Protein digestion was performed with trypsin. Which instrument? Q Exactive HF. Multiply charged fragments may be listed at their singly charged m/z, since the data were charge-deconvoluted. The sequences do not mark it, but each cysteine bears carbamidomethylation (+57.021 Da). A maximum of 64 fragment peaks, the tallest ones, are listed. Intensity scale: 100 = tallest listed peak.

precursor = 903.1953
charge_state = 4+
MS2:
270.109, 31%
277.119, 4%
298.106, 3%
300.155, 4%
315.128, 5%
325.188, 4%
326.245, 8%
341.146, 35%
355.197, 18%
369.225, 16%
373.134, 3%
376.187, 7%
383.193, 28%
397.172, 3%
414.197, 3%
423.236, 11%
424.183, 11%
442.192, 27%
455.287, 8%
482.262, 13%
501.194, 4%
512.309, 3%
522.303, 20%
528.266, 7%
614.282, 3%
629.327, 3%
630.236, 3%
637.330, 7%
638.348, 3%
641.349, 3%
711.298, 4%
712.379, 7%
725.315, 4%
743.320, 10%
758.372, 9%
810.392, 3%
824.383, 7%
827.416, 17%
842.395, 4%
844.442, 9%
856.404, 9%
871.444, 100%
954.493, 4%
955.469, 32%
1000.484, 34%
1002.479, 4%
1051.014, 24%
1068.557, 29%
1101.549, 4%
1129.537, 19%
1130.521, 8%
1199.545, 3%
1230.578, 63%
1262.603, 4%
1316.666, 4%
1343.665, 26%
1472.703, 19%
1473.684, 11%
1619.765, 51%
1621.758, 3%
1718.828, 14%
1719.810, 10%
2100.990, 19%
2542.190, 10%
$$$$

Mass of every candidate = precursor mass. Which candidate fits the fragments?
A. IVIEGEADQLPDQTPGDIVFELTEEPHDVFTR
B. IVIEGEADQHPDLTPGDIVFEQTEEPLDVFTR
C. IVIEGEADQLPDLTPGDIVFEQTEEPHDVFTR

Candidate A. Series b and y, matched ions: 25 for A, 11 for B and 16 for C.

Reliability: 99%
Interpreted peaks: internal-PGD at 270.109, internal-FE at 277.119, internal-IEG at 300.155, internal-ADQ at 315.128, b3 at 326.245, internal-PDQ at 341.146, internal-GEAD at 373.134, internal-VFE at 376.187, internal-PGDI at 383.193, y3 at 423.236, internal-PDQT at 442.192, b4 at 455.287, internal-PGDIV at 482.262, b5 at 512.309, y4 at 522.303, internal-PGDIVF at 629.327, y5 at 637.330, b6 at 641.349, b7 at 712.379, y13^2 at 810.392, b8 at 827.416, y7 at 871.444, b9 at 955.469, y8 at 1000.484, y17^2 at 1002.479, y18^2 at 1051.014, b10 at 1068.557, y19^2 at 1101.549, y9 at 1129.537, y10 at 1230.578, y11 at 1343.665, y12 at 1472.703, y13 at 1619.765, y14 at 1718.828, y18 at 2100.990, y22 at 2542.190